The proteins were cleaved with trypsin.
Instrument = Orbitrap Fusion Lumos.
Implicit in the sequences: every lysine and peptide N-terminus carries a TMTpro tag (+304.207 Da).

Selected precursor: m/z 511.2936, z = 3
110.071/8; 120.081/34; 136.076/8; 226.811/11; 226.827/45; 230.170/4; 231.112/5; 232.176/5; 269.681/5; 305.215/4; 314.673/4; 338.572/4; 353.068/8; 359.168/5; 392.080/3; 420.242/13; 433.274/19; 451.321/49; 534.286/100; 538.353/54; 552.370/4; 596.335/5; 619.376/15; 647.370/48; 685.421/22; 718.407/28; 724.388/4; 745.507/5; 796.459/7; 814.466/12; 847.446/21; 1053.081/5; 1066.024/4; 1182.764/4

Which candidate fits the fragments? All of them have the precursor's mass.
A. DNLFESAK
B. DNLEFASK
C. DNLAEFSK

Option C. Compare the matched b and y ions: 4 for A, 6 for B and 10 for C.

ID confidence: 0.99
Fragment matches:
ion	m/z
y1	451.321
y2	538.353
y2^2	269.681
y3	685.421
y4	814.466
b1	420.242
b2	534.286
b3	647.370
b4	718.407
b5	847.446
y4-H2O	796.459
a3	619.376
imm. F	120.081
tag ion	305.215